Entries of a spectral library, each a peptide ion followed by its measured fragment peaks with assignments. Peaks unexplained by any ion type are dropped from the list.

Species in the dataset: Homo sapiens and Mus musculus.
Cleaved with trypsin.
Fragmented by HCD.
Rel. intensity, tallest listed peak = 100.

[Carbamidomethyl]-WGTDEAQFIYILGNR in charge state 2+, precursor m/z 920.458
1. 101.071 16 [imm. Q]
2. 102.055 11 [imm. E]
3. 120.081 55 [imm. F]
4. 136.076 29 [imm. Y]
5. 159.092 37 [imm. W]
6. 175.119 35 [y1]
7. 216.113 100 [a1]
8. 301.130 26 [b2]
9. 346.183 38 [y3]
10. 459.268 44 [y4]
11. 517.200 12 [b4]
12. 572.350 29 [y5]
13. 646.244 10 [b5]
14. 717.281 11 [b6]
15. 735.415 57 [y6]
16. 848.500 33 [y7]
17. 995.568 48 [y8]
18. 1123.627 38 [y9]
19. 1194.665 34 [y10]
20. 1323.703 15 [y11]
21. 1438.734 17 [y12]
22. 1539.781 17 [y13]
23. 1596.806 24 [y14]
Confidence in the match: probable, 85%